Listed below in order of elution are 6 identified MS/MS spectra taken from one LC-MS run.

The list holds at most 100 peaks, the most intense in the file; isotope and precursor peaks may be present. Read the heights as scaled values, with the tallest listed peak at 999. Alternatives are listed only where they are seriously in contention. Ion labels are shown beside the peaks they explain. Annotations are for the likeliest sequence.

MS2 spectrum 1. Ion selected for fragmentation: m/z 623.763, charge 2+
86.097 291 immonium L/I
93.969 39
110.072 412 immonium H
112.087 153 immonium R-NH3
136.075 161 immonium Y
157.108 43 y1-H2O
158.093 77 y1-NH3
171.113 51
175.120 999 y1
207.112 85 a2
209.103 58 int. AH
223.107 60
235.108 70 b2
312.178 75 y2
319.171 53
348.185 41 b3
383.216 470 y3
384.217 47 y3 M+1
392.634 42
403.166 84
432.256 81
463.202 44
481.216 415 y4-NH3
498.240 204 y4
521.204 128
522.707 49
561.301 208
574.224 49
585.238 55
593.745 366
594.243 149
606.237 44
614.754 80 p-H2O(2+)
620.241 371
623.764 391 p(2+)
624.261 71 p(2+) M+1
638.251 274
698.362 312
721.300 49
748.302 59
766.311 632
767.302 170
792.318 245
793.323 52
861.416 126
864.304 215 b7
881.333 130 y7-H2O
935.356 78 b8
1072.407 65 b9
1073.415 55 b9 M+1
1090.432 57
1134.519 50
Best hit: AYLYAEDAHR with a calcium ion in place of two protons (+37.947 Da) (unlocalised) - very likely

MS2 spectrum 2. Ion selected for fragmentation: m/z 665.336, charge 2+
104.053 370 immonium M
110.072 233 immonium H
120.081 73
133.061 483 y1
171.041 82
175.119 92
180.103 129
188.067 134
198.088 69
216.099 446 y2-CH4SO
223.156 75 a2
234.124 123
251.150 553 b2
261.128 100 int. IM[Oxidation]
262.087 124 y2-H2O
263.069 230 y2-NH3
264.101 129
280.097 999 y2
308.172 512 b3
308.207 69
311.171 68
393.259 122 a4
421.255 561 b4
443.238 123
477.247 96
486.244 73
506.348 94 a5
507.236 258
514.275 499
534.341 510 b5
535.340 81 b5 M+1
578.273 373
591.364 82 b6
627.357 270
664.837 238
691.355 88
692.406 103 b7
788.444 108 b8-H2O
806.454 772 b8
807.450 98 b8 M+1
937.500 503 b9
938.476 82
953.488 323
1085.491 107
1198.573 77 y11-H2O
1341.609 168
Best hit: LHGLIGTNMIM[Oxidation]N - very likely
Modified residues: oxidation on M11 | Residues whose order the peaks leave open: L1-H2

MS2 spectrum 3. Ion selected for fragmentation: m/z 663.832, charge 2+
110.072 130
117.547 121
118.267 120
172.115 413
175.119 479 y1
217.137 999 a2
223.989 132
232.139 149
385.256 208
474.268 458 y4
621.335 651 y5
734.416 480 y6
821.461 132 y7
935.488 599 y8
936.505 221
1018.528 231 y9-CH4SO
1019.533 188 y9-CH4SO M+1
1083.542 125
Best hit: MIM[Oxidation]NSIFGLER - very likely / M[Oxidation]IMNSIFGLER - long shot
Modified residues: oxidation on M3 | Residues whose order the peaks leave open: M1-M3, G8-E10

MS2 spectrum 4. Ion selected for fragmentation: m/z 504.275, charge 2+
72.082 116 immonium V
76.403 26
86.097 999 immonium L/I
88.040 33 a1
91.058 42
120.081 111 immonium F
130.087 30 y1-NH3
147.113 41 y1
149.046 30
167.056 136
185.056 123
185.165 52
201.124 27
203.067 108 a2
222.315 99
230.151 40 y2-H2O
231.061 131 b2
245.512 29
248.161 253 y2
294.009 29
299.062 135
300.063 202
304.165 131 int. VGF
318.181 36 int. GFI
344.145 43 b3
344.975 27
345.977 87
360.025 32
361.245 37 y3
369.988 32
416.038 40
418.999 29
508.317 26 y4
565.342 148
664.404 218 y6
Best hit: DDIVGFITK - near certain
Modified residues: none | Residues whose order the peaks leave open: V4-G5

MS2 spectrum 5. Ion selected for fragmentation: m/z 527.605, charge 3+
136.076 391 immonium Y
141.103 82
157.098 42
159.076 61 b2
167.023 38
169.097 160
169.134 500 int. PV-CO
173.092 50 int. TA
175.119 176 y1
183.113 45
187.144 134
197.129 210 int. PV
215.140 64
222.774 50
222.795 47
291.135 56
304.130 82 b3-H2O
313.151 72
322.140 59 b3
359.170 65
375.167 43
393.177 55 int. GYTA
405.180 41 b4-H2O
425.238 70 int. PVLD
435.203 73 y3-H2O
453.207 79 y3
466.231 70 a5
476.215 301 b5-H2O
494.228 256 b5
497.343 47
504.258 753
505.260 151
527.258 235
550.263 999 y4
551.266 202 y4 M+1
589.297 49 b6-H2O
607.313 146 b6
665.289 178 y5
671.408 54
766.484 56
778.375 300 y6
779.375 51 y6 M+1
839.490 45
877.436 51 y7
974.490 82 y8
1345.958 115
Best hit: TGYTAIPVLDPS[Formyl]YR - very likely
Modified residues: formylation on S12 | Residues whose order the peaks leave open: T1-G2, T4-A5, S12-Y13

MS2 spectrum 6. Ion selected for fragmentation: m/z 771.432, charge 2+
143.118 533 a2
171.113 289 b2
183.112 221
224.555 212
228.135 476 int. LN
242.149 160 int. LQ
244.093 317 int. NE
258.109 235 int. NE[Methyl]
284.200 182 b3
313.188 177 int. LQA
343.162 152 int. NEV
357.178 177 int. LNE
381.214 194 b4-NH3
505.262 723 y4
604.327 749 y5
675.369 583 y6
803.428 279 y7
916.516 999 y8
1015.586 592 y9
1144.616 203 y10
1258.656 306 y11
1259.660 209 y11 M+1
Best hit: GLLNEVLQAVNE[Methyl]TK - very likely
Modified residues: methylation on E12 | Residues whose order the peaks leave open: G1-L2, N11-K14

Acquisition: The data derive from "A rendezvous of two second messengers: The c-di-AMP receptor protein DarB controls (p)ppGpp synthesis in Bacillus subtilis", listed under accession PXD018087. organism=Bacillus subtilis subsp. subtilis str. 168. The study sought binding partners of the c-di-AMP receptor protein DarB in Bacillus subtilis. His-tagged DarB immobilised on a Ni-NTA column was incubated with B. subtilis crude extract, with an empty vector column as control. In vivo, Strep-tagged DarB or an empty vector was enriched from cells grown at low or high potassium, and co-eluting proteins were identified by LC-MS/MS of gel bands. Experimental condition: strain: 168; material: affinity pull-down eluate; extract: SDS-PAGE gel band, in-gel trypsin digest. Digestion of the proteins employed trypsin. Fragmentation technique: HCD.